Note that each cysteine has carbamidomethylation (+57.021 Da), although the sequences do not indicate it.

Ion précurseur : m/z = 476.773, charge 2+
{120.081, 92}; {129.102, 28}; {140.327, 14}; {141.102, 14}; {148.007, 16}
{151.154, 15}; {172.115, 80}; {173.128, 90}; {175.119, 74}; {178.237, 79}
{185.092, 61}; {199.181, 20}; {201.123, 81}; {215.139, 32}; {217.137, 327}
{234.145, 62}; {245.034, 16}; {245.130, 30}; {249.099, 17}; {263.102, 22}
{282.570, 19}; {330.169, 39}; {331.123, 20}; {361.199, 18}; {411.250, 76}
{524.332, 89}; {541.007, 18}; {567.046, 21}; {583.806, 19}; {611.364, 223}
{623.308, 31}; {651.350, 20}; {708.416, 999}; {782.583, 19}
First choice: MLPSIVHR - very strong, 99%
Modified residues: none | Chemical formula: C42H73N13O10S | Calculated mass: 951.5324 Da | Intensity explained: 74% | Bond coverage: 5 of 7 | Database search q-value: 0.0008 | Specificity: one end was not made by the enzyme
Annotation: {"y1": 175.119, "y3": 411.250, "y4": 524.332, "y5": 611.364, "y6": 708.416, "b2": 245.130, "a2": 217.137, "int SI-CO": 173.128, "int PS": 185.092, "int SI": 201.123}

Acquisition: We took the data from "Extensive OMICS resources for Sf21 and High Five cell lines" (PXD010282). The study's record names Spodoptera frugiperda and Trichoplusia ni. Experimental condition: strain: High Five; material: cells; extract: tryptic peptides, high pH reversed-phase prefractionated; method: MaxQuant Andromeda peak list, HCD FTMS. The digest was prepared with trypsin. The software merged each recognised isotope cluster into one peak at charge 1.